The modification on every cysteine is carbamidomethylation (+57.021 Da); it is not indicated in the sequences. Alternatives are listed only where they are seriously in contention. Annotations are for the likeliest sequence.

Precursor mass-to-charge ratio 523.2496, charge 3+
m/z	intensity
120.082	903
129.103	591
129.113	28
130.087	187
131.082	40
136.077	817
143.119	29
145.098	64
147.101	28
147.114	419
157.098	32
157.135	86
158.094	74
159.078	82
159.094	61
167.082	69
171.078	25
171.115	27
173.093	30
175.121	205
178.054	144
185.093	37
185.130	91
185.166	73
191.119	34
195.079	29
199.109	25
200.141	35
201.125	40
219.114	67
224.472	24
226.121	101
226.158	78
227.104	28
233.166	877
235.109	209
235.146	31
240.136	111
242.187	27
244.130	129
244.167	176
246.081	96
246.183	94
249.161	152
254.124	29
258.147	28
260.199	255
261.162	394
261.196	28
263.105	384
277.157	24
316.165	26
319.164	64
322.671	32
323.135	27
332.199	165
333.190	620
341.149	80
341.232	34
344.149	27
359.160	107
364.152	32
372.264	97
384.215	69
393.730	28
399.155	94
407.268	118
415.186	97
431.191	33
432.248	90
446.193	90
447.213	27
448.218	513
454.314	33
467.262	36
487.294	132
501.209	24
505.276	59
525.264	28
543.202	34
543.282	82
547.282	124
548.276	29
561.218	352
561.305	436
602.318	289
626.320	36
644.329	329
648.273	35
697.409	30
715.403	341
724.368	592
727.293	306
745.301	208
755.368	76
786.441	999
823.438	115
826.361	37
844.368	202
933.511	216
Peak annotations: 129.113: immonium R; 136.077: immonium Y; 158.094: y1-NH3+; 171.078: b3-H2O++; 175.121: y1+; 226.121: b2-H2O+; 227.104: b2-NH3+; 244.130: b2+; 316.165: y3-NH3+; 333.190: y3+; 341.149: b3-H2O+; 359.160: b3+; 364.152: b7-H2O++; 431.191: y4-NH3+; 446.193: b4+; 448.218: y4+; 543.202: b5-H2O+; 543.282: y5-H2O+; 561.218: b5+; 561.305: y5+; 724.368: y6+; 727.293: b7-H2O+; 745.301: b7+; 823.438: y7+; 826.361: b8-H2O+; 844.368: b8+
Sequence: DKDSDPSVYLDGTR (99%)
Chemical formula: C65H102N18O27
Intensity explained: 34%
Measured neutral mass: 1566.727 Da
Termini: one end was not made by the enzyme
Order not fixed by the main ion series: D1-K2, P6-S7, G12-T13

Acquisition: The sample is from Arabidopsis thaliana. Experimental condition: strain: Col-0; genotype: wild type; material: seedlings (cotyledons); treatment: lincomycin; time: 6 days after sowing; extract: soluble protein fraction. The protease here was trypsin. Run on Q Exactive.